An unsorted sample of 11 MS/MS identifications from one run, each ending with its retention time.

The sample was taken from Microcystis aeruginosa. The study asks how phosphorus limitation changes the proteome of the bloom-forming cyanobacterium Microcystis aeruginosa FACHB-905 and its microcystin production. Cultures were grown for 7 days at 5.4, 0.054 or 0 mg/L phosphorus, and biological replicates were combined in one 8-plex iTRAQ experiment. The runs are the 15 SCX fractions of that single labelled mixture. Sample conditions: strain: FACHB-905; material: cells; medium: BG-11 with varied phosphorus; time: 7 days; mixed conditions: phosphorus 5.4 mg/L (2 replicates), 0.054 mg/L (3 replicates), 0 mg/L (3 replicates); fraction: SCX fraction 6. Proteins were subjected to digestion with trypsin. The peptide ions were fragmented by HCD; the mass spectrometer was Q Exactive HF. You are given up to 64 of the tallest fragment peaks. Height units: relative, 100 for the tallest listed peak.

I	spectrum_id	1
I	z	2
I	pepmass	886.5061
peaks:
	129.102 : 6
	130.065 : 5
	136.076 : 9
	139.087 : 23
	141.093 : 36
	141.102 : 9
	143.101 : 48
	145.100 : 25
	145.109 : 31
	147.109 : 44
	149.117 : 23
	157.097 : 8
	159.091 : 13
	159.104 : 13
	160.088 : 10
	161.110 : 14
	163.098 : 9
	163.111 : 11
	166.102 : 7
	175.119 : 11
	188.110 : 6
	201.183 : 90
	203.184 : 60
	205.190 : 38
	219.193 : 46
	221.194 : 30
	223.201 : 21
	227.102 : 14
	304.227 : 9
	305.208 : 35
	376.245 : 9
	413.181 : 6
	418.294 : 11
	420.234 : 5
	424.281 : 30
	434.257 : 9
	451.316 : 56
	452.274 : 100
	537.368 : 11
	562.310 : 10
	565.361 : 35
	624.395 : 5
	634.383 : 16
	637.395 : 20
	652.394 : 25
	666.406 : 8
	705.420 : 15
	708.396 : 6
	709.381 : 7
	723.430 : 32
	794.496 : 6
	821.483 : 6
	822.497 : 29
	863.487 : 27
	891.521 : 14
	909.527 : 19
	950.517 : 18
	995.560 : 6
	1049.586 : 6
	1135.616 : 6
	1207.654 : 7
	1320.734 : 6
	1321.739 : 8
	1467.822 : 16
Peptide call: [+304.2054]-FLSAVSPEWK[+304.2054] (0.90)
Annotation: 159.091 -> imm(W) | 305.208 -> cleaved tag | 413.181 -> internal PEW | 424.281 -> a1 | 451.316 -> y1 | 452.274 -> b1 | 537.368 -> a2 | 565.361 -> b2 | 624.395 -> a3 | 634.383 -> b3-18 | 637.395 -> y2 | 652.394 -> b3 | 705.420 -> b4-18 | 723.430 -> b4 | 822.497 -> b5 | 863.487 -> y4 | 891.521 -> b6-18 | 909.527 -> b6 | 950.517 -> y5 | 1049.586 -> y6 | 1135.616 -> b8 | 1207.654 -> y8 | 1320.734 -> y9 | 1321.739 -> y9 13C
Retention time: 38.6 min

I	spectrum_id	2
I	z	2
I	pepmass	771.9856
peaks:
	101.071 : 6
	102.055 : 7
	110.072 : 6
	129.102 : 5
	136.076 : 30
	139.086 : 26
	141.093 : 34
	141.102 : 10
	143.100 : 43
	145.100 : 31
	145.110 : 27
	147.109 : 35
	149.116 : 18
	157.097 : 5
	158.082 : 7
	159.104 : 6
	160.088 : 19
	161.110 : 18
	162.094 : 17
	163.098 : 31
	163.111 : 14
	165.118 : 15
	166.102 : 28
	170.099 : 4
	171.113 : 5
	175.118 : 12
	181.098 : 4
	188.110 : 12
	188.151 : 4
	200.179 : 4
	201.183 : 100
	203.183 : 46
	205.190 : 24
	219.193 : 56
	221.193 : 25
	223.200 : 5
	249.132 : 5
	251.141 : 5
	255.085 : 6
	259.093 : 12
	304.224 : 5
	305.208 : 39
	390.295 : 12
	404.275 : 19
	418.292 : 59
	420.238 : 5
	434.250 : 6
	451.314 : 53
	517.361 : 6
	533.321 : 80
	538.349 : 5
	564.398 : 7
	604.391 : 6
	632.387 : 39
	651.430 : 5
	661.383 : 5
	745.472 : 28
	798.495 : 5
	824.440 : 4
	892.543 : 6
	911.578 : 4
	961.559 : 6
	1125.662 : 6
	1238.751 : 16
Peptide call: [+304.2054]-IDVLFSLK[+304.2054] (0.99)
Annotation: 305.208 -> cleaved tag | 390.295 -> a1 | 418.292 -> b1 | 451.314 -> y1 | 533.321 -> b2 | 564.398 -> y2 | 604.391 -> a3 | 632.387 -> b3 | 651.430 -> y3 | 745.472 -> b4 | 798.495 -> y4 | 892.543 -> b5 | 911.578 -> y5 | 961.559 -> b6-18 | 1125.662 -> y7
Retention time: 45.7 min

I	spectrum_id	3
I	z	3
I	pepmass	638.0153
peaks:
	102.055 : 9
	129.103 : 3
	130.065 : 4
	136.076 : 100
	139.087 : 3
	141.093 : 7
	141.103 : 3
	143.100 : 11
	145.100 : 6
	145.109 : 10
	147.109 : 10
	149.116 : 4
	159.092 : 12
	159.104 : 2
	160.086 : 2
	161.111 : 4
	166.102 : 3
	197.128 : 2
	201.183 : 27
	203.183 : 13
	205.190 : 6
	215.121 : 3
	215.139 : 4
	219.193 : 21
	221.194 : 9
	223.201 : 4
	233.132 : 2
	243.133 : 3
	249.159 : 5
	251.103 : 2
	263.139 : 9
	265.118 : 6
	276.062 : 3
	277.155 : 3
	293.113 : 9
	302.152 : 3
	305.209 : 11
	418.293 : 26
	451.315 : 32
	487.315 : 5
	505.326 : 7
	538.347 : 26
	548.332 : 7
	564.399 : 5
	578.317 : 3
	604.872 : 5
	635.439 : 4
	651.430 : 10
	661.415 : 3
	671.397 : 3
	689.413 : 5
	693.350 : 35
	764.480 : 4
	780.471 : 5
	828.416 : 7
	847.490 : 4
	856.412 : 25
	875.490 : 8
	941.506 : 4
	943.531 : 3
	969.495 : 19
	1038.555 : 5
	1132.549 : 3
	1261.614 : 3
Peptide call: [+304.2054]-LC[+57.0215]DYLYELSK[+304.2054] (0.99)
Annotation: 102.055 -> imm(E) | 136.076 -> imm(Y) | 215.139 -> internal EL-28 | 243.133 -> internal EL | 249.159 -> internal YL-28 | 265.118 -> internal YE-28 | 276.062 -> internal C[+57.0215]D | 277.155 -> internal YL | 293.113 -> internal YE | 305.209 -> cleaved tag | 418.293 -> b1 | 451.315 -> y1 | 538.347 -> y2 | 651.430 -> y3 | 693.350 -> b3 | 780.471 -> y4 | 828.416 -> a4 | 856.412 -> b4 | 941.506 -> a5 | 943.531 -> y5 | 969.495 -> b5 | 1132.549 -> b6
Retention time: 42.4 min

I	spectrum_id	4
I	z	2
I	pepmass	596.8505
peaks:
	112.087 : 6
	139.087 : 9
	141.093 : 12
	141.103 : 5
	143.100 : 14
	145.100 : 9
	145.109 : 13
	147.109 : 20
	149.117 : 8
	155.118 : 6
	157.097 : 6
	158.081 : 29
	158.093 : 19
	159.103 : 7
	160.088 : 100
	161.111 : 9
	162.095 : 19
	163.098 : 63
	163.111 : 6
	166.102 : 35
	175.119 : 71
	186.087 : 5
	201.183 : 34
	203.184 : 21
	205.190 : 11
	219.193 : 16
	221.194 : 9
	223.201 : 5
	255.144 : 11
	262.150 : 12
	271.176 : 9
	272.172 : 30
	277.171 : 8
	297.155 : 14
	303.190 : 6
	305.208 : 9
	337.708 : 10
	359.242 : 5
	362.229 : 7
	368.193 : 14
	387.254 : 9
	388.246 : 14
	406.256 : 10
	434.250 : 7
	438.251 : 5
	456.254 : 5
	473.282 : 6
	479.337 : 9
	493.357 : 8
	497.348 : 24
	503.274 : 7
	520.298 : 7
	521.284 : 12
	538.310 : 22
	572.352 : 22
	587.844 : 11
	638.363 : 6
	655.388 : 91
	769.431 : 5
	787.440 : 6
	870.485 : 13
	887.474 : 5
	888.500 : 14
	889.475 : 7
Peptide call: [+304.2054]-TNTVNALR (0.99)
Annotation: 112.087 -> imm(R-17) | 158.093 -> y1-17 | 175.119 -> y1 | 271.176 -> y2-17 | 359.242 -> y3 | 406.256 -> b1 | 456.254 -> y4-17 | 473.282 -> y4 | 503.274 -> b2-17 | 520.298 -> b2 | 572.352 -> y5 | 587.844 -> p-18(2+) | 655.388 -> y6-18 | 769.431 -> y7-18 | 787.440 -> y7
Retention time: 12.1 min

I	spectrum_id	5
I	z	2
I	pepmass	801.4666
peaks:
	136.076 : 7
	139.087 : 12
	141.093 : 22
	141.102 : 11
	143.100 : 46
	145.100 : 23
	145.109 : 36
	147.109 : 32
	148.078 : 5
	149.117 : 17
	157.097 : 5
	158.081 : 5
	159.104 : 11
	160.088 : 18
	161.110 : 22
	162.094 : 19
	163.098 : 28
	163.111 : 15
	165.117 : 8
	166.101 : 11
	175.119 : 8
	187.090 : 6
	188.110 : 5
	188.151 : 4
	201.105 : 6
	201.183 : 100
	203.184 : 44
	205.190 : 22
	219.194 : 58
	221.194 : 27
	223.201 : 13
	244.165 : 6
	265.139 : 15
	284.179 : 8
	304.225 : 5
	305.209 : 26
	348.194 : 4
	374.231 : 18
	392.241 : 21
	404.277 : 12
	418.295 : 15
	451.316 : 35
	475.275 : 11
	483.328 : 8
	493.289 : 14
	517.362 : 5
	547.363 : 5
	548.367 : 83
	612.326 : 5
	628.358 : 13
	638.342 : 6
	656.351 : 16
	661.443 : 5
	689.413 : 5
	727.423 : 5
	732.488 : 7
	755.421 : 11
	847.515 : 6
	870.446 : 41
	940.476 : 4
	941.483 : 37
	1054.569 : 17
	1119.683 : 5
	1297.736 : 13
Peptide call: [+304.2054]-STYVDALPK[+304.2054] (0.99)
Annotation: 136.076 -> imm(Y) | 305.209 -> cleaved tag | 392.241 -> b1 | 451.316 -> y1 | 475.275 -> b2-18 | 493.289 -> b2 | 548.367 -> y2 | 628.358 -> a3 | 638.342 -> b3-18 | 656.351 -> b3 | 727.423 -> a4 | 732.488 -> y4 | 755.421 -> b4 | 847.515 -> y5 | 870.446 -> b5 | 941.483 -> b6 | 1054.569 -> b7
Retention time: 23.4 min

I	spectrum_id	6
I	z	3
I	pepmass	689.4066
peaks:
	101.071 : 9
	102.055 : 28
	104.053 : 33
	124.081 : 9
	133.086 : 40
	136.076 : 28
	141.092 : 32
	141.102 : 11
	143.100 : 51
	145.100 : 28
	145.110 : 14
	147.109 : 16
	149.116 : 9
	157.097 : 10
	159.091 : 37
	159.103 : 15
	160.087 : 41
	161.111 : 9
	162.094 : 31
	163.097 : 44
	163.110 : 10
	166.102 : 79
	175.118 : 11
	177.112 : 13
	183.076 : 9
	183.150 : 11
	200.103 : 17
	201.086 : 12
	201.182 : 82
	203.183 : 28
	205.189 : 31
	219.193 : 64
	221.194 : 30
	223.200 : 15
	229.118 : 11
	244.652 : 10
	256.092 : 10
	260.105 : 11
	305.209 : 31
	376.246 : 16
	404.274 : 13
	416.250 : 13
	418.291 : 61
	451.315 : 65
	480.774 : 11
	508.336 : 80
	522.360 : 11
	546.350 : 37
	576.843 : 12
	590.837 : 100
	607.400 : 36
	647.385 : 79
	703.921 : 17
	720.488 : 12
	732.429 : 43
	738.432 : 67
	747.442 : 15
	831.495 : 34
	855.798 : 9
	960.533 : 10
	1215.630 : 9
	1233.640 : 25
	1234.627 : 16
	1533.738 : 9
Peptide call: [+304.2054]-IGAWVEASDILVGK[+304.2054] (0.99)
Annotation: 102.055 -> imm(E) | 159.091 -> imm(W) | 305.209 -> cleaved tag | 418.291 -> b1 | 451.315 -> y1 | 508.336 -> y2 | 546.350 -> b3 | 607.400 -> y3 | 720.488 -> y4 | 732.429 -> b4 | 831.495 -> b5 | 960.533 -> b6 | 1215.630 -> b9-18 | 1233.640 -> b9
Retention time: 48.6 min

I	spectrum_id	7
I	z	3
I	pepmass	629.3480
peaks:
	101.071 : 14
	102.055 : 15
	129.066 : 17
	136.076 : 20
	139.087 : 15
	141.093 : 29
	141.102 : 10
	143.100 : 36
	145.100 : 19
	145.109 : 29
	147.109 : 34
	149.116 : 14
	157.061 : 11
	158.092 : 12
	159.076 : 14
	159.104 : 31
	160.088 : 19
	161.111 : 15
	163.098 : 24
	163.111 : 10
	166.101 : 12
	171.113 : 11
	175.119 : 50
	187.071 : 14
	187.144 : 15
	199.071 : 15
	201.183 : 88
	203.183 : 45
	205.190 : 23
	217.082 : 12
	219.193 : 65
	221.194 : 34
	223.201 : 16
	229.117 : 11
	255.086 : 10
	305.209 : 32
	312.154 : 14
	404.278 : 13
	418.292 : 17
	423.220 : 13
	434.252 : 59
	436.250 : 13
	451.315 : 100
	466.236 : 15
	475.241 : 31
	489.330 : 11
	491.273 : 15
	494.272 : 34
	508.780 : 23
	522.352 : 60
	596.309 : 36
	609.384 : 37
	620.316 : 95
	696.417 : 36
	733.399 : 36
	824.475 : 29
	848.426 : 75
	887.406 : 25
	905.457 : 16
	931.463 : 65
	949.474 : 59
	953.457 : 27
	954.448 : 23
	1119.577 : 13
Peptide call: [+304.2054]-EGELDTLGASSAK[+304.2054] (0.99)
Annotation: 102.055 -> imm(E) | 305.209 -> cleaved tag | 434.252 -> b1 | 451.315 -> y1 | 491.273 -> b2 | 522.352 -> y2 | 609.384 -> y3 | 620.316 -> b3 | 696.417 -> y4 | 733.399 -> b4 | 824.475 -> y6 | 848.426 -> b5 | 931.463 -> b6-18 | 949.474 -> b6 | 1119.577 -> b8
Retention time: 23.0 min

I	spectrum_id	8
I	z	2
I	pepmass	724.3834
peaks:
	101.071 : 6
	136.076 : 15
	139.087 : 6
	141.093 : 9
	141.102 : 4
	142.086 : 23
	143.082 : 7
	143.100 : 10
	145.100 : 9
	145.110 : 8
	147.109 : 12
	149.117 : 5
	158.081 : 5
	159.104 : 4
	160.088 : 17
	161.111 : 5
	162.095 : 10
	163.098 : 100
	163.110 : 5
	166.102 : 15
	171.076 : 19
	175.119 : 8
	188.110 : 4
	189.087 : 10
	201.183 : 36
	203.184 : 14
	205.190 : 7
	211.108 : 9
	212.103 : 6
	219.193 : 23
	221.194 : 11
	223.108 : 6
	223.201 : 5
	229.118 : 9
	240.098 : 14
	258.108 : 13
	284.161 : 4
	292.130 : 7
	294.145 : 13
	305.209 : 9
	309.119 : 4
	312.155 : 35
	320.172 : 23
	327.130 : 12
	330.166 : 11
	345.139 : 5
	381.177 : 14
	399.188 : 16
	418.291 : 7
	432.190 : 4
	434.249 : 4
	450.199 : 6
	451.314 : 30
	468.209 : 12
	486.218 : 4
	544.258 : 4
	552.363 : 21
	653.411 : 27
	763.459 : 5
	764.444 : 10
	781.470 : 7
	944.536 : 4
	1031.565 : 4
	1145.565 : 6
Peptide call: [+42.0106]-VSTSSYQTTK[+304.2054] (0.99)
Annotation: 101.071 -> imm(Q) | 136.076 -> imm(Y) | 142.086 -> b1 | 211.108 -> b2-18 | 229.118 -> b2 | 312.155 -> b3-18 | 330.166 -> b3 | 399.188 -> b4-18 | 451.314 -> y1 | 486.218 -> b5-18 | 552.363 -> y2 | 653.411 -> y3 | 763.459 -> y4-18 | 764.444 -> y4-17 | 781.470 -> y4 | 944.536 -> y5 | 1031.565 -> y6
Retention time: 19.8 min

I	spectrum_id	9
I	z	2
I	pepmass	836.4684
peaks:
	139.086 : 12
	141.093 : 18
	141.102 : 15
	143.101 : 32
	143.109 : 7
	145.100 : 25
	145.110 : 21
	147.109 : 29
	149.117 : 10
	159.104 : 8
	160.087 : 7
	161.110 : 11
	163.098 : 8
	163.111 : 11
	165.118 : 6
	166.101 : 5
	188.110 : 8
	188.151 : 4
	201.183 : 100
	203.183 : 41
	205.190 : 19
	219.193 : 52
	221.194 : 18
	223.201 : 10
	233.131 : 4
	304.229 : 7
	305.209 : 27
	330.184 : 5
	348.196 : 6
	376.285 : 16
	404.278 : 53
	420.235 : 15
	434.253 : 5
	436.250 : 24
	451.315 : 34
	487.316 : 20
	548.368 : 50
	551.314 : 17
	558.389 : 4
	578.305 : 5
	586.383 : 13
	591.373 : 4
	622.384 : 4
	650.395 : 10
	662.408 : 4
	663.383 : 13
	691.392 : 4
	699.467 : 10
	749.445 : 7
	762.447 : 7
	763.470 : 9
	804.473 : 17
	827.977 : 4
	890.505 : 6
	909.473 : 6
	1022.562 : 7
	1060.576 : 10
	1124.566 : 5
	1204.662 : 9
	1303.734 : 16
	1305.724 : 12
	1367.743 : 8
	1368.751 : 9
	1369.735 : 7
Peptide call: [+304.2054]-VM[+15.9949]VIC[+57.0215]SNPK[+304.2054] (0.99)
Annotation: 305.209 -> cleaved tag | 376.285 -> a1 | 404.278 -> b1 | 451.315 -> y1 | 487.316 -> b2-64 | 548.368 -> y2 | 551.314 -> b2 | 586.383 -> b3-64 | 622.384 -> a3 | 650.395 -> b3 | 662.408 -> y3 | 699.467 -> b4-64 | 749.445 -> y4 | 763.470 -> b4 | 804.473 -> p-64(2+) | 909.473 -> y5 | 1022.562 -> y6 | 1060.576 -> b7-64 | 1124.566 -> b7 | 1204.662 -> y8-64
Retention time: 21.1 min

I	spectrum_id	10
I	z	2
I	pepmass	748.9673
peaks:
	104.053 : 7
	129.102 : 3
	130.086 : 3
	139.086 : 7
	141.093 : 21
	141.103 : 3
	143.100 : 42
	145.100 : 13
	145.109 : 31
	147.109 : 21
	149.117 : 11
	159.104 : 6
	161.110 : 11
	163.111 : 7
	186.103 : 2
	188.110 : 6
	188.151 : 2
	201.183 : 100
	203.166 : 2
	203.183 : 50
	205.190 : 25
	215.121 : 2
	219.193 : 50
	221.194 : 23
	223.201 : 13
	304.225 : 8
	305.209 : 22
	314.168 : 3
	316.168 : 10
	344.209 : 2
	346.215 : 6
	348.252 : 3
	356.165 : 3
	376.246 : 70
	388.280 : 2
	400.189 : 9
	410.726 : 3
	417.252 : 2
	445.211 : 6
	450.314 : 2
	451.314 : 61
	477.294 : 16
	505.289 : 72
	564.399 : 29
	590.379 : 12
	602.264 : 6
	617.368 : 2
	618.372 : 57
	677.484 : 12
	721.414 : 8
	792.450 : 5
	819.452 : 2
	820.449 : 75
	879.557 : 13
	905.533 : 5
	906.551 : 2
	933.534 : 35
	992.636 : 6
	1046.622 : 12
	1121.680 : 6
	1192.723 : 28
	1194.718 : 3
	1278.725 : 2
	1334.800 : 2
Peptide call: [+304.2054]-AELMAILK[+304.2054] (0.98)
Annotation: 104.053 -> imm(M) | 305.209 -> cleaved tag | 316.168 -> internal LMA | 348.252 -> a1 | 376.246 -> b1 | 445.211 -> internal ELMA | 451.314 -> y1 | 477.294 -> a2 | 505.289 -> b2 | 564.399 -> y2 | 590.379 -> a3 | 618.372 -> b3 | 677.484 -> y3 | 792.450 -> a5 | 820.449 -> b5 | 879.557 -> y5 | 905.533 -> a6 | 933.534 -> b6 | 992.636 -> y6 | 1046.622 -> b7 | 1121.680 -> y7
Retention time: 39.6 min

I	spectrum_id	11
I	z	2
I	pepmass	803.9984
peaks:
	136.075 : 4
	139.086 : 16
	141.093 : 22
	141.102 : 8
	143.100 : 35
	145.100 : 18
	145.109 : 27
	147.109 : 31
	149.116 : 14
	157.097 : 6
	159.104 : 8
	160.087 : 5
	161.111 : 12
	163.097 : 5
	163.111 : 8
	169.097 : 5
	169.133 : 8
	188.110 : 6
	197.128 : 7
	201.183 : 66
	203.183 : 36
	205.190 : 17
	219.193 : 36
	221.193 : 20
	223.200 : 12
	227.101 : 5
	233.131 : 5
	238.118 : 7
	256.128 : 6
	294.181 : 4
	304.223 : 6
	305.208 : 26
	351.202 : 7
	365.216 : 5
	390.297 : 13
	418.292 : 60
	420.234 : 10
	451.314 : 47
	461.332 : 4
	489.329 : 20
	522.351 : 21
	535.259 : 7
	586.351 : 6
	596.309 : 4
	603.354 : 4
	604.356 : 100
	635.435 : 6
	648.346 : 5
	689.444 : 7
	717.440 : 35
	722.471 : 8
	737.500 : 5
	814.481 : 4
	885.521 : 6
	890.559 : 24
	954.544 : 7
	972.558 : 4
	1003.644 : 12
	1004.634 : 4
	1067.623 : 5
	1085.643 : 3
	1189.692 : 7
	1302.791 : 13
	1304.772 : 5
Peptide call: [+304.2054]-LADLPASLAK[+304.2054] (0.99)
Annotation: 141.102 -> internal PA-28 | 169.097 -> internal PA | 238.118 -> internal PAS-18 | 256.128 -> internal PAS | 305.208 -> cleaved tag | 390.297 -> a1 | 418.292 -> b1 | 451.314 -> y1 | 461.332 -> a2 | 489.329 -> b2 | 522.351 -> y2 | 586.351 -> b3-18 | 604.356 -> b3 | 635.435 -> y3 | 689.444 -> a4 | 717.440 -> b4 | 722.471 -> y4 | 885.521 -> b6 | 890.559 -> y6 | 954.544 -> b7-18 | 972.558 -> b7 | 1003.644 -> y7 | 1067.623 -> b8-18 | 1085.643 -> b8 | 1189.692 -> y9
Retention time: 34.2 min